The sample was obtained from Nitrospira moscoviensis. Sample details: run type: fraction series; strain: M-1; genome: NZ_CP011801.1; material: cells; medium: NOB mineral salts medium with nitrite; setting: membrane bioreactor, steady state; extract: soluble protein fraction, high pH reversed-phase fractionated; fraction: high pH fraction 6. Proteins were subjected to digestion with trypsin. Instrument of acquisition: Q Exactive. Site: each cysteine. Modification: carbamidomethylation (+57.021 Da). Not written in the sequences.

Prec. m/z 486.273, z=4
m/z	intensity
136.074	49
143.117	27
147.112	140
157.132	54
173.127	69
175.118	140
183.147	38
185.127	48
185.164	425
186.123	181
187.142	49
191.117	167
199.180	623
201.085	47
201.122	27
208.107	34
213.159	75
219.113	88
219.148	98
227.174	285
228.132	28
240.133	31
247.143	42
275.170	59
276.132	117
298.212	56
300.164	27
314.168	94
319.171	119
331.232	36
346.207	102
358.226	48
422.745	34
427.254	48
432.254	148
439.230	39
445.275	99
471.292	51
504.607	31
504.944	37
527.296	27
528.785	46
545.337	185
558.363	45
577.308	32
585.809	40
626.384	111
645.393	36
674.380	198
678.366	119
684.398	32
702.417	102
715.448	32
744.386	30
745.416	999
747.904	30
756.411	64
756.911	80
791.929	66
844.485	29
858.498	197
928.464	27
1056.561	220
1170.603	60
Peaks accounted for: y1+ (147.112), a2+ (185.164), b2+ (213.159), internal AGV (228.132), internal FAG (276.132), internal GKN (300.164), y3+ (331.232), y6++ (358.226), y7++ (422.745), y14+++ (504.607), y14+++ isotope (504.944), y9++ (528.785), y16+++ (577.308), y10++ (585.809), y12++ (678.366), y6+ (715.448), y14-NH3++ (747.904), y14++ (756.411), y14++ isotope (756.911), y15++ (791.929), y7+ (844.485), y9+ (1056.561), y10+ (1170.603)
Call: IVFAGVGKNPDEIRDALK
Reliability: confident
Intensity explained: 27% | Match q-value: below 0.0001 | Protein match: Diaminopimelate decarboxylase (lysA, A0A0K2G781) | Residues: 99-116
Probably mixed in: KVVALDMGSLVAGAK, 3+, precursor 486.95. Ions: y3+ (275.170), y4+ (346.207), y5+ (445.275), b6+ (626.384), y7+ (645.393)